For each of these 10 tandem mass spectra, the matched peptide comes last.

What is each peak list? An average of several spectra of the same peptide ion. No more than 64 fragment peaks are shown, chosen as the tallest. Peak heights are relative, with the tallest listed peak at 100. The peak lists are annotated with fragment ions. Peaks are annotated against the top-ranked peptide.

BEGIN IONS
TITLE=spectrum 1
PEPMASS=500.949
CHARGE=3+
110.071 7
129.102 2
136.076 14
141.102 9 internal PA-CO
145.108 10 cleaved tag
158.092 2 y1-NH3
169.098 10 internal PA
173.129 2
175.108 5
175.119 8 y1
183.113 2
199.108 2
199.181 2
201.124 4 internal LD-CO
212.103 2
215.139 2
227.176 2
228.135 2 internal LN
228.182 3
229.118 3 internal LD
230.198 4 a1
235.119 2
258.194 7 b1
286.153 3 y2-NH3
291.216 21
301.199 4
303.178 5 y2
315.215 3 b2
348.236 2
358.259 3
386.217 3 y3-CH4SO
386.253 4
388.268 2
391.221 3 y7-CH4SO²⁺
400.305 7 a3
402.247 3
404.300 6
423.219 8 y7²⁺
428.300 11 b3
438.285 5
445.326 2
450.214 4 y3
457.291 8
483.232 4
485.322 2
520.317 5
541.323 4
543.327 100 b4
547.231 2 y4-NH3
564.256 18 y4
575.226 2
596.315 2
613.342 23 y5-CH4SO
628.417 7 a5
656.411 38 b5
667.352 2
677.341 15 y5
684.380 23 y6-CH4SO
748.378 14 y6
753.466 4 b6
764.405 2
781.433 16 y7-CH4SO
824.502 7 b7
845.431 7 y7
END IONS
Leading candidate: [iTRAQ4plex]-IGLDLPALNM[Oxidation]QR - secure
Modifications: an iTRAQ 4-plex tag on the N-terminus and oxidation on M10 | Explained intensity: 74% | Residues the ladder does not order: none

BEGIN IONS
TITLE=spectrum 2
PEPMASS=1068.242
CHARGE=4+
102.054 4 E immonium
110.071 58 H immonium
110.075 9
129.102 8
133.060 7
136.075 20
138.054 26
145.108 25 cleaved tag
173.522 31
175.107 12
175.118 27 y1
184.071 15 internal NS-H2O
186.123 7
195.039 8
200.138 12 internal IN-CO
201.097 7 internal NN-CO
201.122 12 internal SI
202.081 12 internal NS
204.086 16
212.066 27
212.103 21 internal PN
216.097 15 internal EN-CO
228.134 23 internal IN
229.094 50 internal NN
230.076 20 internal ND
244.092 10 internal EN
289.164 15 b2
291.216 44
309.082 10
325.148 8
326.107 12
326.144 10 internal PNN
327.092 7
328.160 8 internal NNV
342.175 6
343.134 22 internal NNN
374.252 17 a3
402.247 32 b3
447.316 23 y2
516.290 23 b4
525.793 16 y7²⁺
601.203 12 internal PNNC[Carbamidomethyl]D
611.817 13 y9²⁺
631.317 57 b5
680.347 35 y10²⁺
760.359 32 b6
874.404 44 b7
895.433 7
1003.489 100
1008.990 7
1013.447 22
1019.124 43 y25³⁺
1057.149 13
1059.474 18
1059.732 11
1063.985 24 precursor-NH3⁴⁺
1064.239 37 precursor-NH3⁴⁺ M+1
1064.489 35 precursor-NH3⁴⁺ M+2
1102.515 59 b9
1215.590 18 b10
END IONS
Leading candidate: [iTRAQ4plex]-GSINDENLDIPNNC[Carbamidomethyl]DTSHNNNNNSIHGDNNVFEK[iTRAQ4plex]R - probable
Modifications: an iTRAQ 4-plex tag on the N-terminus, carbamidomethylation on C14 and an iTRAQ 4-plex tag on K34 | Explained intensity: 67% | Residues the ladder does not order: G1-S2, L8-D9, P11-I25, G27-D28, N29-E33

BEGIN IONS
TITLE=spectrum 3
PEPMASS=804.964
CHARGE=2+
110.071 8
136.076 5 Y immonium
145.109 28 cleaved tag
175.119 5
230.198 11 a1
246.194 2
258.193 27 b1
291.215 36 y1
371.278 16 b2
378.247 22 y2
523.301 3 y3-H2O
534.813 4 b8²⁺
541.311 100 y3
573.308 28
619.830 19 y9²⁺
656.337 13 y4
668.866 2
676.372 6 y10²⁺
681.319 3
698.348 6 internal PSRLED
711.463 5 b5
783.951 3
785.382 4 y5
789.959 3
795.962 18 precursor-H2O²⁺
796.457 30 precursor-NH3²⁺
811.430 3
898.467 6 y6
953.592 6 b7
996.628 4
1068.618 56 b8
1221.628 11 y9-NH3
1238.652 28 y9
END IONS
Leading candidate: [iTRAQ4plex]-IIPSRLEDYSK[iTRAQ4plex] - secure
Modifications: an iTRAQ 4-plex tag on the N-terminus and an iTRAQ 4-plex tag on K11 | Explained intensity: 88% | Protein's organism: Plasmodium falciparum | Residues the ladder does not order: P3-R5

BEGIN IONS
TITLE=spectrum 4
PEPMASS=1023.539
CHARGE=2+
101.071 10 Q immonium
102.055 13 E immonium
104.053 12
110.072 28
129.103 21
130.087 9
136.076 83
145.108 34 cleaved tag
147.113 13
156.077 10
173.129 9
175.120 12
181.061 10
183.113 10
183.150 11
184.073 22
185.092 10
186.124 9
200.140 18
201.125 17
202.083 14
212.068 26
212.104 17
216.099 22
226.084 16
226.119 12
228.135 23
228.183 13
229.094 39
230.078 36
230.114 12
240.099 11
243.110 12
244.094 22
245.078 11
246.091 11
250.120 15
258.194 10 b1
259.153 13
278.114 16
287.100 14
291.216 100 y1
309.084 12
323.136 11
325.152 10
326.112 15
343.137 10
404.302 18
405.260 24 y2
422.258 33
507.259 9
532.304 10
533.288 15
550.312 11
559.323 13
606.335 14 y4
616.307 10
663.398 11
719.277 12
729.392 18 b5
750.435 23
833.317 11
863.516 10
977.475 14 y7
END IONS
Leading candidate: [iTRAQ4plex]-LQDIDNILNEQSNNK[iTRAQ4plex] - probable
Modifications: an iTRAQ 4-plex tag on the N-terminus and an iTRAQ 4-plex tag on K15 | Explained intensity: 21% | Residues the ladder does not order: Q2-D5, N6-L8, N9-Q11, S12-N13

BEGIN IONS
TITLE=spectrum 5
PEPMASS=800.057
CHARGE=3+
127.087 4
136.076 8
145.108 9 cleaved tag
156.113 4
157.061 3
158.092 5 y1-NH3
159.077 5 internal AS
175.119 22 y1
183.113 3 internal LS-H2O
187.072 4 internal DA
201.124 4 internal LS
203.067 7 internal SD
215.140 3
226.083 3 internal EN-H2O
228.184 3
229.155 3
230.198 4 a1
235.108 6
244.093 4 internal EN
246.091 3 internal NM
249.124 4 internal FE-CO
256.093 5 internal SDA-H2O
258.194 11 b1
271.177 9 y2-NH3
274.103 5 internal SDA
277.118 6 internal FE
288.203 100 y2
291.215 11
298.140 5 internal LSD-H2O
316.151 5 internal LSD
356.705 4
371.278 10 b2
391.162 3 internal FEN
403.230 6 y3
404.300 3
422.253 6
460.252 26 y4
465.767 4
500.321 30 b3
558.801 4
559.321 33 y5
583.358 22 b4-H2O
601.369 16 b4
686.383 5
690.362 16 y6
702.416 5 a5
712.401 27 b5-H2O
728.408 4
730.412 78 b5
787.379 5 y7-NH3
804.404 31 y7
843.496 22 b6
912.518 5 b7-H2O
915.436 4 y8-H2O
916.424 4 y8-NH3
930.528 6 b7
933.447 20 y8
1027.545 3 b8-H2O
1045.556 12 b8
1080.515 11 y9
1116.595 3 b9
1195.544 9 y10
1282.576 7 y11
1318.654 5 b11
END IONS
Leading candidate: [iTRAQ4plex]-IIETELSDASDFENMVGDLR - secure
Modifications: an iTRAQ 4-plex tag on the N-terminus | Explained intensity: 90% | Residues the ladder does not order: none

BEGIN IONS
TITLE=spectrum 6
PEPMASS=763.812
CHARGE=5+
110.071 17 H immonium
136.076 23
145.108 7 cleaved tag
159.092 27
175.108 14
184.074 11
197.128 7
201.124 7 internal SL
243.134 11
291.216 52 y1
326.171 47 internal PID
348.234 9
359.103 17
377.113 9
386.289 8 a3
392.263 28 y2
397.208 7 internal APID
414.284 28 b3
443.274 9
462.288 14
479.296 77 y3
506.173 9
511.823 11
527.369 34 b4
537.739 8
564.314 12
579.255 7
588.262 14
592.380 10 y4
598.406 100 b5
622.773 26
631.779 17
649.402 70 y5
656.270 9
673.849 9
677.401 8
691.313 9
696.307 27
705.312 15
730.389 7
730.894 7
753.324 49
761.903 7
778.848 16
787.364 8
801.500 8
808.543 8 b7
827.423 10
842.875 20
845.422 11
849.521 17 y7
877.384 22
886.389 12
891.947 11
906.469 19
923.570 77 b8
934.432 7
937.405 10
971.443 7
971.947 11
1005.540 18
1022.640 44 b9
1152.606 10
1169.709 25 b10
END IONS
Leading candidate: [iTRAQ4plex]-LGVIAPIDVFIPPGPTGMDPSHTSFFQSLGISTK[iTRAQ4plex] - probable
Modifications: an iTRAQ 4-plex tag on the N-terminus and an iTRAQ 4-plex tag on K34 | Explained intensity: 52% | Residues the ladder does not order: L1-V3, P6-I7, I11-Q27, S28-L29

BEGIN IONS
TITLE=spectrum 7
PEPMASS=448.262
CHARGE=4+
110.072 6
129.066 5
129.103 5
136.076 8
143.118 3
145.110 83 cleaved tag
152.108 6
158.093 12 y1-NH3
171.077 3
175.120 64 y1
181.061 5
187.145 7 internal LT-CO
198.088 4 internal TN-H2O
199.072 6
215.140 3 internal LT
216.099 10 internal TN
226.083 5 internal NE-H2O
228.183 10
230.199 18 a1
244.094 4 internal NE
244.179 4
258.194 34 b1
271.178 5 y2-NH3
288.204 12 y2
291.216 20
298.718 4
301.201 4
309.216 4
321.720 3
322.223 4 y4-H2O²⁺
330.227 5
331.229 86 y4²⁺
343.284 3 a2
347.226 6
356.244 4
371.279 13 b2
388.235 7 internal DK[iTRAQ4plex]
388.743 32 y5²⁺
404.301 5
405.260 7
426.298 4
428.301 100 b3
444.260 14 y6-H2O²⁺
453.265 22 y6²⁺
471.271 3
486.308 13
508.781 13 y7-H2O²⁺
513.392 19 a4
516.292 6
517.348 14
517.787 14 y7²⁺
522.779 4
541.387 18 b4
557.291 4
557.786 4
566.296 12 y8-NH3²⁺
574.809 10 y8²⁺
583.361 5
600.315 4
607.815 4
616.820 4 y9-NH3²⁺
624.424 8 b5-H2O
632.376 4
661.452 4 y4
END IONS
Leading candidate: [iTRAQ4plex]-LLGLTNEEDK[iTRAQ4plex]TIR - secure
Modifications: an iTRAQ 4-plex tag on the N-terminus and an iTRAQ 4-plex tag on K10 | Explained intensity: 77% | Residues the ladder does not order: K10-T11

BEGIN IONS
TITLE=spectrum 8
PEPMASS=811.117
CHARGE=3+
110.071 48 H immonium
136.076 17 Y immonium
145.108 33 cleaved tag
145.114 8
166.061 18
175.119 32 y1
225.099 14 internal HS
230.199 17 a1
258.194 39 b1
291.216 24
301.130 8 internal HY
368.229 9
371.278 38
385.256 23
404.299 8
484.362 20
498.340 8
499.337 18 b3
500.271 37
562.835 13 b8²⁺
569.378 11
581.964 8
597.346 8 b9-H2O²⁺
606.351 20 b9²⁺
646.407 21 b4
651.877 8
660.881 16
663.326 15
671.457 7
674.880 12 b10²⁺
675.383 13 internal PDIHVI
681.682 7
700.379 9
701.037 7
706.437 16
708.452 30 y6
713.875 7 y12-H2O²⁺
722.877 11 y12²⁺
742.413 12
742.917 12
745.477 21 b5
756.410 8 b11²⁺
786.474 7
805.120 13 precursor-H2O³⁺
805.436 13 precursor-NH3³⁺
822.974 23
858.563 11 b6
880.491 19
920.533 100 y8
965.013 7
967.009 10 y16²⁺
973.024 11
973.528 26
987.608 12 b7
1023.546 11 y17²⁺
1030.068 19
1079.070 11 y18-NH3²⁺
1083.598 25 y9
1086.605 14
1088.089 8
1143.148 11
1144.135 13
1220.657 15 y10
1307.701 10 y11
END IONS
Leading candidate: [iTRAQ4plex]-IQLFVLEHSHYPDIHVIAR - secure
Modifications: an iTRAQ 4-plex tag on the N-terminus | Explained intensity: 56% | Residues the ladder does not order: P12-D13, I14-A18

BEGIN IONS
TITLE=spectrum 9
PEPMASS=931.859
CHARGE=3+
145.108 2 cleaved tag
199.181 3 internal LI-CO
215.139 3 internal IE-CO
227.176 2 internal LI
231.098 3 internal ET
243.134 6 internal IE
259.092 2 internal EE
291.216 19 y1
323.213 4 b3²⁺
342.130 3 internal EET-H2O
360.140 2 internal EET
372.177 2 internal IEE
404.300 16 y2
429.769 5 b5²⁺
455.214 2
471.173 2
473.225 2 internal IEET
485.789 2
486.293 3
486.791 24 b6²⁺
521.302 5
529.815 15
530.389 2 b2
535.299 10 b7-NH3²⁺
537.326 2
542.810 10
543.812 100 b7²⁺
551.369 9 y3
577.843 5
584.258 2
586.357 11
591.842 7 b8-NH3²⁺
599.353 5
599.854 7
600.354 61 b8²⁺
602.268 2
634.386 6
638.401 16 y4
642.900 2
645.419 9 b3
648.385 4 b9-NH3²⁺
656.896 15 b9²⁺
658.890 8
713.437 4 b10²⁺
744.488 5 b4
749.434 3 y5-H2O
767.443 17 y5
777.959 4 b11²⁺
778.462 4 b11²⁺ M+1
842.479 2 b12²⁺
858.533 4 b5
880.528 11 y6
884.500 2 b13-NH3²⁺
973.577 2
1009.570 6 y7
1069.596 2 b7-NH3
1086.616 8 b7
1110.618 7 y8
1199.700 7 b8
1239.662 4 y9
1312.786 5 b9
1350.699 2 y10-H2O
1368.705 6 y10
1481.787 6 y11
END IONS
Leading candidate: [iTRAQ4plex]-K[iTRAQ4plex]IDVNNNLIIEETEIESFLK[iTRAQ4plex] - secure
Modifications: an iTRAQ 4-plex tag on the N-terminus, an iTRAQ 4-plex tag on K1 and an iTRAQ 4-plex tag on K20 | Explained intensity: 83% | Residues the ladder does not order: K1-I2

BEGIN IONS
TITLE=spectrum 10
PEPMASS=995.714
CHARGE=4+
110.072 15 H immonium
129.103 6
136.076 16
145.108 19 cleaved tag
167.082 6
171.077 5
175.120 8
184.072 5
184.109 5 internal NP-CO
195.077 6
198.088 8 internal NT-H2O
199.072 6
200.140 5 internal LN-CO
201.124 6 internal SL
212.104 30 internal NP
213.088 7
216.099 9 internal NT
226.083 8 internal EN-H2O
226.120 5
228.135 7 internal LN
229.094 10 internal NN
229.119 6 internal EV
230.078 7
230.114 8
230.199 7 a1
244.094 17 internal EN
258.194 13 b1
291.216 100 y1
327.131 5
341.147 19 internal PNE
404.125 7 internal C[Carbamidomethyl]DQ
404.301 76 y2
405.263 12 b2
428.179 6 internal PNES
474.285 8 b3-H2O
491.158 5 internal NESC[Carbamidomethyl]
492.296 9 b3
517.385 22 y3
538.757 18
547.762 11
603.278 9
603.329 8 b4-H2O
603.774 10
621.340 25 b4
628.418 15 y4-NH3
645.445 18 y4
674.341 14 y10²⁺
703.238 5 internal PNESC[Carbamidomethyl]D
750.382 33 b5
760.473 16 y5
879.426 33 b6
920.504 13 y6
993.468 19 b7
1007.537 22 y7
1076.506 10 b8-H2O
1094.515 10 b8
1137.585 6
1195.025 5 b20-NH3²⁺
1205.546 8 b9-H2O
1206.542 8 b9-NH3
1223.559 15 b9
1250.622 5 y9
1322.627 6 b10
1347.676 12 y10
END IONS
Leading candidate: [iTRAQ4plex]-IFSEEENTEVESAENNHTNSLNPNESC[Carbamidomethyl]DQIIK[iTRAQ4plex] - secure
Modifications: an iTRAQ 4-plex tag on the N-terminus, carbamidomethylation on C27 and an iTRAQ 4-plex tag on K32 | Explained intensity: 84% | Protein's organism: Plasmodium falciparum | Residues the ladder does not order: E11-N22, N24-E25

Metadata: Sample from Plasmodium falciparum. Fragmentation used: HCD.